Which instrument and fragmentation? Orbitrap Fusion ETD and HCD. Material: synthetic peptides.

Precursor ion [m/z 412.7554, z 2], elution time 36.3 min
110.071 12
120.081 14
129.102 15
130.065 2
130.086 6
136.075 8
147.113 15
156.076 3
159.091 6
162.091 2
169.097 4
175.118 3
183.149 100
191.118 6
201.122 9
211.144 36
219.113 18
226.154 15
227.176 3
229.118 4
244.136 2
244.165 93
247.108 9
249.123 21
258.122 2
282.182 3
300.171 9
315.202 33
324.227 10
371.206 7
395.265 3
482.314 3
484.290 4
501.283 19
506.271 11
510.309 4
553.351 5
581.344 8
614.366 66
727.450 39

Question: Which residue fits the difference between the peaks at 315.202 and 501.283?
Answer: For a gap of 186.081, the match is tryptophan (W), with residue mass 186.079.

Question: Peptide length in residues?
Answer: A total of 7 residues.

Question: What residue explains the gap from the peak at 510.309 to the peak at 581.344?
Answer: The difference is 71.035, which corresponds to alanine (A), residue mass 71.037.

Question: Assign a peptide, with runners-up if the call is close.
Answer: PILWAPK
Conf.: very strong
Close rivals: none found

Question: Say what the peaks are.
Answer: 129.102: y1-H2O; 130.086: y1-NH3; 147.113: y1; 159.091: imm. W; 169.097: AP internal; 183.149: a2; 211.144: b2; 226.154: y2-H2O; 227.176: IL internal; 244.165: y2; 258.122: WA internal; 300.171: LW internal; 315.202: y3; 324.227: b3; 371.206: LWA internal; 482.314: a4; 484.290: ILWA internal; 501.283: y4; 510.309: b4; 553.351: a5; 581.344: b5; 614.366: y5; 727.450: y6

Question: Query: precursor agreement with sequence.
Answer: The calculated m/z comes out at 412.7551, for an error of +0.8 ppm.

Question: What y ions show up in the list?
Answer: y1, y2, y3, y4, y5 and y6.

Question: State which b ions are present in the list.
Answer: b2, b3, b4 and b5.